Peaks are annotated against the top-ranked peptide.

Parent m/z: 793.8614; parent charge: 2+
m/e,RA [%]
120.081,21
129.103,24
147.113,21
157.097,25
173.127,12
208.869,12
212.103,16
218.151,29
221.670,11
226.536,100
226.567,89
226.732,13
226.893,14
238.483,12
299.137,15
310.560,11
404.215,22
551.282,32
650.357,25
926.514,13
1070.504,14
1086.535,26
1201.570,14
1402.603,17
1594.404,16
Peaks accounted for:
147.113 → y1 +K
218.151 → y2 +A
404.215 → y4 +GE
551.282 → y5 +F
650.357 → y6 +V
926.514 → y8 +YI
1086.535 → y9 +C[+57.0215]
1201.570 → y10 +D
299.137 → b3 +SPN
129.103 → y1-18
157.097 → a2
212.103 → internal PN
120.081 → immonium F
Best hit: SPNSDC[+57.0215]YIVFGEAK
Match probability: 99%
Other contenders: -
Precursor mass error: -0.0 ppm
Cleavages seen: 9 of 13
Observed mass: 1585.708 Da
Residues the ladder does not order: S1-N3, Y7-I8, G11-E12

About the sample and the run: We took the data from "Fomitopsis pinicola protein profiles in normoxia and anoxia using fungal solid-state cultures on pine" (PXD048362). Source organism: Fomitopsis pinicola. Peptides were generated by digestion with trypsin. Source instrument: Orbitrap Exploris 480.